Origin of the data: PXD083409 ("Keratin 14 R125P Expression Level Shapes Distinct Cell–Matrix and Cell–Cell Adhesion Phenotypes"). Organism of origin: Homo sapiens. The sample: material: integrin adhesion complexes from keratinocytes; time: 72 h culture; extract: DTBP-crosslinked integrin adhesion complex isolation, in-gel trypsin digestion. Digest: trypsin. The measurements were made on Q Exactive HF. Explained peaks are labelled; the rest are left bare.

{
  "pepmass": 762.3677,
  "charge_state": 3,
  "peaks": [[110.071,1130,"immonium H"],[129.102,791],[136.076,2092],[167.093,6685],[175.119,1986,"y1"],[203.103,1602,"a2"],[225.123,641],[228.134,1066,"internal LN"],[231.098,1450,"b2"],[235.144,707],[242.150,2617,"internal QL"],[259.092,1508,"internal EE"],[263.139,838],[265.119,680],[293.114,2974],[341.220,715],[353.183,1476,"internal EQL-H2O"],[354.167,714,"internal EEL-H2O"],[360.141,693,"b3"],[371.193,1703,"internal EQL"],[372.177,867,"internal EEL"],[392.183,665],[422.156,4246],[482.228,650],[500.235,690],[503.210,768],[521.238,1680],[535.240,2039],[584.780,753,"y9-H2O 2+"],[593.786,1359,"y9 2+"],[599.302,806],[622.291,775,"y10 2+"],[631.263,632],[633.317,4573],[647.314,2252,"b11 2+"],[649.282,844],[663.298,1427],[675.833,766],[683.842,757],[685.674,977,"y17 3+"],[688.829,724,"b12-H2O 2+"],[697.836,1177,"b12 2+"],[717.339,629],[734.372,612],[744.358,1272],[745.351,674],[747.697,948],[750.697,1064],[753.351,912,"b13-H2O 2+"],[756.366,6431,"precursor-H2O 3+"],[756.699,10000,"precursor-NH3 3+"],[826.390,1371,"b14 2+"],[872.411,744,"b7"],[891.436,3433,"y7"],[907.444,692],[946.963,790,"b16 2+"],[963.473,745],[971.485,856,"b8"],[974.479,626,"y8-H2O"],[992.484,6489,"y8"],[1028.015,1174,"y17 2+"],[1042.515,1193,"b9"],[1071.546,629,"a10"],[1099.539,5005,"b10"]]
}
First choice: TEELNREVAGH(cam)TEQLQMSR
Match confidence: fairly confident, 90%
Mods: carbamidomethylation on H11
Theoretical neutral mass: 2284.0866 Da
Precursor mass error: -2.3 ppm
Cleavages seen: 11 of 18
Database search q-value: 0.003
Protein: Keratin, type I cytoskeletal 19 (KRT19, P08727)
Protein positions: 275-293
Neutral mass: 2284.081 Da
Stretches of unproven order: T1-E2, L4-E7, E13-Q14, L15-Q16, M17-S18